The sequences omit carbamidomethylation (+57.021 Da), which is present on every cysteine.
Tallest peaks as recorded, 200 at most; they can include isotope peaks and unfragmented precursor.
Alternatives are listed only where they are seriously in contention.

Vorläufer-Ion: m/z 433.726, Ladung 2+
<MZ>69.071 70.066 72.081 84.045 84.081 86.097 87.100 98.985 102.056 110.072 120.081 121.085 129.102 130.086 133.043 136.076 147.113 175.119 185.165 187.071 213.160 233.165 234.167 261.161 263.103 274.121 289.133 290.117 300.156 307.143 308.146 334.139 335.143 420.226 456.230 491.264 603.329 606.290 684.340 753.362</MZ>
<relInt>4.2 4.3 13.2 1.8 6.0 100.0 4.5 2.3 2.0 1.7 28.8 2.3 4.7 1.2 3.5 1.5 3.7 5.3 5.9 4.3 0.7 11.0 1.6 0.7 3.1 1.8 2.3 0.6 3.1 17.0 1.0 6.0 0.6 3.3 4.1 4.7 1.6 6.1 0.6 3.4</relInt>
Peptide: IFDALCK
Est. probability: 0.99
Elemental formula: C39H63N9O11S
Monoisotopic mass: 865.4368 Da
Explained intensity: 82%
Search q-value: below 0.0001
Order not fixed by the main ion series: none
Fragment annotation: imm(L/I) (86.097) | imm(F) (120.081) | y2 (307.143) | a2 (233.165) | y5 (606.290) | imm(K-NH3) (84.081) | internal FDA (334.139) | y4 (491.264) | y1-H2O (129.102) | imm(L/I) 13C (87.100) | internal DA (187.071) | y1 (147.113) | imm(C(cam)) (133.043) | y6 (753.362) | y3 (420.226) | internal DAL (300.156) | internal FD (263.103) | y2-H2O (289.133) | imm(F) 13C (121.085) | internal LC (274.121) | a2 13C (234.167) | y1-NH3 (130.086) | y2 13C (308.146) | b2 (261.161) | y2-NH3 (290.117) | internal FDA 13C (335.143)

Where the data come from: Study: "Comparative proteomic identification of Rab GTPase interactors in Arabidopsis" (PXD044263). Origin (species): Arabidopsis thaliana. Sample details: strain: Col-0; material: roots; treatment: naphthyl acetic acid; dose: 5 µM; time: 3 days after treatment (17 days growth); medium: 0.3x Murashige and Skoog, 1% sucrose, liquid; extract: anti-GFP co-immunoprecipitation of crosslinked microsomes. The digesting enzyme was trypsin. MS instrument: Q Exactive.